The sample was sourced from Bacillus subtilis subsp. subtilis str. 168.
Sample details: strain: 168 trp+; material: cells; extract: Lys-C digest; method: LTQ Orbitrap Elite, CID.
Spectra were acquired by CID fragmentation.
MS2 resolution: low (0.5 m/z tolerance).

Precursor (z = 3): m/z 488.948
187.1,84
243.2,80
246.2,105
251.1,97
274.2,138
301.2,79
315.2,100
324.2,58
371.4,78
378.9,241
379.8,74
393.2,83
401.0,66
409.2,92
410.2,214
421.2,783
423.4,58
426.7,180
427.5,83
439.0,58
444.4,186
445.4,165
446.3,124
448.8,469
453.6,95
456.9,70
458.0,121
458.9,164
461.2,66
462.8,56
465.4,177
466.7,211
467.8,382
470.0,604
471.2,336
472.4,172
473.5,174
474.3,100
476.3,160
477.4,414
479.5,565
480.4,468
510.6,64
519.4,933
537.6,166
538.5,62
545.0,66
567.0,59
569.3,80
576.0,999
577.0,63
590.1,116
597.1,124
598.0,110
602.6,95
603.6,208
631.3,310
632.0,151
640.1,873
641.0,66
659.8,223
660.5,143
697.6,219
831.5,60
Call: ADQLVSHLRNIAK
Certainty: high
Mods: none; Formula: C63H109N21O19; Calculated monoisotopic mass: 1463.8209 Da; Intensity explained: 35%; Cleavages seen: 7 of 12; Organism: Bacillus subtilis; Measured neutral mass: 1463.822 Da
Fragment assignments: 187.1 = b2; 301.2 = y5++; 315.2 = b3; 410.2 = b4-H2O; 465.4 = y12+++; 470.0 = y8++; 519.4 = y9++; 567.0 = y10-H2O++; 576.0 = y10++; 640.1 = y11++; 659.8 = b12++; 697.6 = y12++